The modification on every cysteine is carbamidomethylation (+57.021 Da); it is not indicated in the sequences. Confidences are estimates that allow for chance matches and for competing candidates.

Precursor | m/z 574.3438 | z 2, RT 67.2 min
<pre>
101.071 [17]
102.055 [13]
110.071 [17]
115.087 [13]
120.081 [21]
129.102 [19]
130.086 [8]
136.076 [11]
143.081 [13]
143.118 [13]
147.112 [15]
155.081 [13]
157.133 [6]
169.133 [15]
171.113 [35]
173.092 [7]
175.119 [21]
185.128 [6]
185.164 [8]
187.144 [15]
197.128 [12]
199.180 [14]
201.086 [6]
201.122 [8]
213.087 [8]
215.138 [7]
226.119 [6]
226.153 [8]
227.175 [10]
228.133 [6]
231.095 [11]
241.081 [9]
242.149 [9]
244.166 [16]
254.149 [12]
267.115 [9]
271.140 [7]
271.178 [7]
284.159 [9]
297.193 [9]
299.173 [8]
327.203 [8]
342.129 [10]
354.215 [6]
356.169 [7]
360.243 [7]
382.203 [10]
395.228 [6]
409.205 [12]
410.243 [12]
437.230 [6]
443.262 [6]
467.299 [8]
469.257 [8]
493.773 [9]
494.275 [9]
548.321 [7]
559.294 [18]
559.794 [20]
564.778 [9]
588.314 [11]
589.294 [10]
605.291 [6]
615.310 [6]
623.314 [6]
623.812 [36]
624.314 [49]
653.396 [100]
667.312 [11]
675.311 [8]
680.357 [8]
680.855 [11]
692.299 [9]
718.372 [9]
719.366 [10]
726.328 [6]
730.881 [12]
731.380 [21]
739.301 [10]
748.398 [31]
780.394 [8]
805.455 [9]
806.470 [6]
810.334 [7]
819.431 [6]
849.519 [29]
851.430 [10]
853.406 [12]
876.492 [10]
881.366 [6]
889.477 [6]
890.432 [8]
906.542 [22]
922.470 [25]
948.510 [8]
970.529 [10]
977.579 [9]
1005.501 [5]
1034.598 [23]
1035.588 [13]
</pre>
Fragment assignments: 101.071 -> immonium Q; 129.102 -> y1-H2O; 130.086 -> y1-NH3; 143.118 -> a2; 147.112 -> y1; 171.113 -> b2; 226.119 -> AGP internal; 226.153 -> y2-H2O; 242.149 -> b3; 244.166 -> y2; 254.149 -> GPV internal; 271.178 -> a4; 299.173 -> b4; 327.203 -> y6²⁺; 354.215 -> y3-H2O; 443.262 -> y4; 653.396 -> y6; 849.519 -> y8; 906.542 -> y9; 977.579 -> y10; 1034.598 -> y11
First choice: IGAGPVPIAQPK
Confidence: 0.99
Modified residues: none
Elemental formula: C53H90N14O14
Monoisotopic mass: 1146.6761 Da
Precursor mass error: -2.7 ppm
Intensity explained: 30%
Bond coverage: 8 of 11
Observed mass: 1146.673 Da
Residues the ladder does not order: P5-V6, P7-I8, A9-Q10

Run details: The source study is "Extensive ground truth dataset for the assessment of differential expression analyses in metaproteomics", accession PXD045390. Digestion of the proteins employed trypsin. Spectra were acquired by HCD fragmentation; the instrument was Orbitrap Exploris 480.